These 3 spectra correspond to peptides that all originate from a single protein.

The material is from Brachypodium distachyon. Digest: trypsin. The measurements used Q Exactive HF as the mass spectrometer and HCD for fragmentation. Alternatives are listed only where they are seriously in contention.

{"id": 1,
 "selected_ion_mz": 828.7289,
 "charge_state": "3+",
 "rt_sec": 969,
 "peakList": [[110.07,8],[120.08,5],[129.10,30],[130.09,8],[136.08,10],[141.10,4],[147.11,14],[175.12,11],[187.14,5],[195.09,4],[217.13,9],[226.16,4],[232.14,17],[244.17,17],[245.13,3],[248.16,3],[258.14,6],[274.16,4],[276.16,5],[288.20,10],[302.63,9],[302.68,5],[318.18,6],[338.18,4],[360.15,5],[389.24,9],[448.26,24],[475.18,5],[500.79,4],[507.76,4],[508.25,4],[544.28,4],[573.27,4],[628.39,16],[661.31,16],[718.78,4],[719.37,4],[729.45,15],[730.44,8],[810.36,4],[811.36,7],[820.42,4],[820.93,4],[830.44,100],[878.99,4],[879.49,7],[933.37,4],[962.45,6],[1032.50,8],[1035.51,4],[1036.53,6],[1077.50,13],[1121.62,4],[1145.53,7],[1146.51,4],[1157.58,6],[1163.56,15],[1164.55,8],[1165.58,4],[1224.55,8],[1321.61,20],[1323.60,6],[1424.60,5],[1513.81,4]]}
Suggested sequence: KKVQTEC(cam)ASMPFDDQC(cam)AVLEK
Match probability: 0.99
Alternatives: n/a
Fragment assignments: 147.11 y1+; 276.16 y2+; 389.24 y3+; 719.37 y6+; 962.45 y8+; 1077.50 y9+; 1224.55 y10+; 1321.61 y11+; 661.31 y11++; 129.10 b2++; 1032.50 b9+; 1163.56 b10+; 130.09 y1-NH3+; 258.14 y2-H2O+; 507.76 b9-H2O++; 508.25 b9-NH3++; 1145.53 b10-H2O+; 1146.51 b10-NH3+; 573.27 b10-H2O++; 810.36 b14-H2O++; 360.15 internal PFD; 475.18 internal PFDD; 120.08 imm(F)

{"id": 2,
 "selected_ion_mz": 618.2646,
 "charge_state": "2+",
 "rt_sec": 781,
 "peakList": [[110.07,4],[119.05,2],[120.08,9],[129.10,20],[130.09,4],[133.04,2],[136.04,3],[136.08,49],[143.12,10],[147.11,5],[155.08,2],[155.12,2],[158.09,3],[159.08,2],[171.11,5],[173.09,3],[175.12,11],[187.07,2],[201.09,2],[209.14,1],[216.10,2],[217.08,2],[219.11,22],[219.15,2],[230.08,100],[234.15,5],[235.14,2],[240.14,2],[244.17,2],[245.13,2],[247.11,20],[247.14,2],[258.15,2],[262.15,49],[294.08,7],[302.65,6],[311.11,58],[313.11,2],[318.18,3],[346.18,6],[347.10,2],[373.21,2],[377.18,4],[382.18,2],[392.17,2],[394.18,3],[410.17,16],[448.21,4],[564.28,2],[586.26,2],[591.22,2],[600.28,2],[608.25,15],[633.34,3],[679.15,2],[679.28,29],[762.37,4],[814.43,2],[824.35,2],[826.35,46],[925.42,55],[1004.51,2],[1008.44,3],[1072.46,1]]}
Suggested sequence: YM(ox)VFAC(cam)ADSR
Match probability: 0.99
Alternatives: n/a
Fragment assignments: 175.12 y1+; 262.15 y2+; 377.18 y3+; 448.21 y4+; 608.25 y5+; 679.28 y6+; 826.35 y7+; 925.42 y8+; 1072.46 y9+; 311.11 b2+; 410.17 b3+; 158.09 y1-NH3+; 245.13 y2-NH3+; 591.22 y5-NH3+; 247.11 b2-CH4SO+; 346.18 b3-CH4SO+; 392.17 b3-H2O+; 564.28 b5-CH4SO+; 382.18 a3+; 586.26 precursor-CH4SO++; 159.08 internal AD-CO; 187.07 internal AD; 219.11 internal FA; 318.18 internal VFA; 347.10 internal C(cam)AD; 394.18 internal M(ox)VF; 120.08 imm(F); 133.04 imm(C(cam)); 136.08 imm(Y)

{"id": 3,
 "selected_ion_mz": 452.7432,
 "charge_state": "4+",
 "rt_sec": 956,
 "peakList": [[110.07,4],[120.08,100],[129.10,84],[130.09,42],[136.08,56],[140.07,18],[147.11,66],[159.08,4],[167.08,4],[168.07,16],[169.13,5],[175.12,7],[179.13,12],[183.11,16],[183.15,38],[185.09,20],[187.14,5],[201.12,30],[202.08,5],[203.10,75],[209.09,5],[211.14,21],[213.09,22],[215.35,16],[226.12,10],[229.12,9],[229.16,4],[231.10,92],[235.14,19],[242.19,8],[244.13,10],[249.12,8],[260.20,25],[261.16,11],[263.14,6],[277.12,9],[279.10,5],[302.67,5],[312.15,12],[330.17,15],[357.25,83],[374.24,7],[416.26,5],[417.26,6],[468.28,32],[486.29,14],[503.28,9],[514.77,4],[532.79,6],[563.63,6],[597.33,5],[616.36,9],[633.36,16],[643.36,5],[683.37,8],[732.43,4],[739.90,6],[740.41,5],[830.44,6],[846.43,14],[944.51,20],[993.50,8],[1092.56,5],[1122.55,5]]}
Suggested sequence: TEVYDKKPDVFEPLK
Match probability: 0.99
Alternatives: n/a
Fragment assignments: 147.11 y1+; 260.20 y2+; 357.25 y3+; 179.13 y3++; 486.29 y4+; 633.36 y5+; 732.43 y6+; 944.51 y8+; 739.90 y12++; 231.10 b2+; 330.17 b3+; 129.10 y1-H2O+; 130.09 y1-NH3+; 242.19 y2-H2O+; 468.28 y4-H2O+; 830.44 y7-NH3+; 213.09 b2-H2O+; 312.15 b3-H2O+; 846.43 b7-H2O+; 203.10 a2+; 183.15 internal PL-CO; 201.12 internal EV-CO; 211.14 internal PL; 229.12 internal EV; 235.14 internal VY-CO; 244.13 internal DK; 249.12 internal FE-CO; 263.14 internal VY; 277.12 internal FE; 279.10 internal YD; 120.08 imm(F); 136.08 imm(Y)
Another precursor seems to contribute: SNLKPVTLELGGK, charge 3, m/z 452.60; its peaks: 202.08 b2+; 261.16 y3+; 374.24 y4+; 503.28 y5+; 616.36 y6+

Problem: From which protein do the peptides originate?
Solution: Carbonic anhydrase (LOC100834303, A0A0Q3GCH7).

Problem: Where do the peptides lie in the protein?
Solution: TEVYDKKPDVFEPLK (91-105), YMVFACADSR (112-121), KKVQTECASMPFDDQCAVLEK (212-232).

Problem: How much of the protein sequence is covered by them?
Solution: Coverage 17% (46/276 residues).